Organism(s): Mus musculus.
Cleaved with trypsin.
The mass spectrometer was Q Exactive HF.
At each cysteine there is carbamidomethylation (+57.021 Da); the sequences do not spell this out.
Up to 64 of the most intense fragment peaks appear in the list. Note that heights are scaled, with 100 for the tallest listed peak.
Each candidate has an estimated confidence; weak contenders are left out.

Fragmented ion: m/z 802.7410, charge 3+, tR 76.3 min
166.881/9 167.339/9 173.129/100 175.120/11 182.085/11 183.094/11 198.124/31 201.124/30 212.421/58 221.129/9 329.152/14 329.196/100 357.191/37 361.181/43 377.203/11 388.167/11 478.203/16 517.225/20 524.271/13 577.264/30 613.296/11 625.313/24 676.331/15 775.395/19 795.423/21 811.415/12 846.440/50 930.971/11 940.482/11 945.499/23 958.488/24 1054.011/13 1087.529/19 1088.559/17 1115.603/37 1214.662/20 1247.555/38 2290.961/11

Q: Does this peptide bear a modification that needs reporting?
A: Yes; acetylation on K12.

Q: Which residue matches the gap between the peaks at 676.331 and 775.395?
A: The residue matching the gap of 99.064 is valine (V), residue mass 99.068.

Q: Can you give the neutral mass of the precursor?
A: The calculation (m/z − 1.00728) × 3 returns 2405.201 Da.

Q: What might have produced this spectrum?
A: {"SIVDNWPENHVK(ac)AVVVTDGER": 0.99}

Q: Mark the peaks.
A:
| m/z | ion |
|---|---|
| 173.129 | a(2) |
| 175.120 | y(1) |
| 201.124 | b(2) |
| 361.181 | y(3) |
| 478.203 | internal PENH |
| 577.264 | y(5) |
| 676.331 | y(6) |
| 775.395 | y(7) |
| 846.440 | y(15)++ |
| 930.971 | y(16)-NH3++ |
| 945.499 | y(9) |
| 1054.011 | y(18)++ |
| 1115.603 | y(10) |
| 1214.662 | y(11) |